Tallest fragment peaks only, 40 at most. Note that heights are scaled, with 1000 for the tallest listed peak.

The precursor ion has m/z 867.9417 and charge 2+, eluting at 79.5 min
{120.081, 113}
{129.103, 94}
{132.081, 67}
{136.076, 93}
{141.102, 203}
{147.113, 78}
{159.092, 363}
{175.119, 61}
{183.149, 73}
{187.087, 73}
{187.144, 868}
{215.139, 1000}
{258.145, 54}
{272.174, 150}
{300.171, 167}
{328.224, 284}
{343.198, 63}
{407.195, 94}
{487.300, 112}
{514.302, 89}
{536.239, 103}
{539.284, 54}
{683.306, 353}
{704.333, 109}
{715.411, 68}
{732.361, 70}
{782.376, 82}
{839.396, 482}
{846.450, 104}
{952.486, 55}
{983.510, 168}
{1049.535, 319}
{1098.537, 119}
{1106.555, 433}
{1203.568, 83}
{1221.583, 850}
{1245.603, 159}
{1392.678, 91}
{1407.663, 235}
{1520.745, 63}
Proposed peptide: TGLAFFDHMLDQLAR, probability 85%; alternatively another sequence or form, probability 15%
Modified residues: none | Molecular formula: C78H119N21O22S | Calculated monoisotopic mass: 1733.8559 Da | Precursor mass error: +7.4 ppm | Cleavages seen: 9 of 14 | Order not shown by the fragments: T1-L3, L10-D11, Q12-A14
Matched peaks:
imm F 120.081
y1 175.119
b4 343.198
y4 487.300
y6 715.411
y12(2+) 732.361
y7 846.450
y8 983.510
y9 1098.537
y10 1245.603
y11 1392.678

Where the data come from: The material is from Maribacter sp. MAR_2009_72. Sample conditions: strain: MAR_2009_72 (DSM 29384); material: cells; medium: HaHa_100V with 0.3 g/L casamino acids; treatment: galactose; dose: 2 g/L; time: harvest at OD600 0.25. The protease here was trypsin. Note that the data were acquired on Q Exactive HF with HCD fragmentation.